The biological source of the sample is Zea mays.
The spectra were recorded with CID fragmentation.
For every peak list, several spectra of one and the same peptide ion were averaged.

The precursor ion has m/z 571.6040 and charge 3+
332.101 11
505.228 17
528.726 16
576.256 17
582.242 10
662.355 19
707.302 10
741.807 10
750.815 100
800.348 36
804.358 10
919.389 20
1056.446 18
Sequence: IVSDEIHDEVANDEK [99%]
Modifications: none | Formula: C71H113N19O30 | Theoretical neutral mass: 1711.7901 Da | Bond coverage: 7 of 14
Fragment matches:
m/z 332.10: int(SDE)
m/z 528.73: y9++
m/z 576.26: y5
m/z 707.30: y12++
m/z 741.81: y13-H2O++
m/z 750.82: y13++
m/z 800.35: y14++
m/z 804.36: y7
m/z 919.39: y8
m/z 1056.45: y9